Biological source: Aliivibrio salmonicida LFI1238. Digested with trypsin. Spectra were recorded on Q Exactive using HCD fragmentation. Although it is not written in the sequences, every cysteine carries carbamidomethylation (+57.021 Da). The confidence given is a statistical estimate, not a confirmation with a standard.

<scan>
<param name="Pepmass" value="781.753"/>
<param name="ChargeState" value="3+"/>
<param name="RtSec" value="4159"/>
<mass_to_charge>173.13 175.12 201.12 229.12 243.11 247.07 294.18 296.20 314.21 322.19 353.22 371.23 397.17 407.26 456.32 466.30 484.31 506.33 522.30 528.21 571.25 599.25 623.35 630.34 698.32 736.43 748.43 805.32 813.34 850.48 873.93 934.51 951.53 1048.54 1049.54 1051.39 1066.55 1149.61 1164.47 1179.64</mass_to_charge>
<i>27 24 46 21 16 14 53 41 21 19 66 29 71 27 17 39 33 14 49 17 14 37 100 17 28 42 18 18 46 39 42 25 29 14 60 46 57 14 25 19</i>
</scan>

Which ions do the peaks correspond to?
a2: 173.13
b2: 201.12
y2: 294.18
b3-H2O: 296.20
b3: 314.21
int. SLLG: 371.23
int. PPSD: 397.17
y3: 407.26
a5: 456.32
b5-H2O: 466.30
b5: 484.31
y4: 506.33
int. PPSDM: 528.21
int. PPSDMA: 599.25
y6: 748.43
y15++: 873.93
y7: 934.51
y8: 1049.54

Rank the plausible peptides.
ISLLGIPPSDMAVDWNQVIFK (99%)
Probable co-eluting peptide: MKDDEWMDILDTNLTSIFR/3 at m/z 781.71, with y1 175.12, y2 322.19, y4 522.30, y5 623.35, y6 736.43, b6 805.32, y7 850.48, y8 951.53, b8 1051.39, y9 1066.55, b9 1164.47, y10 1179.64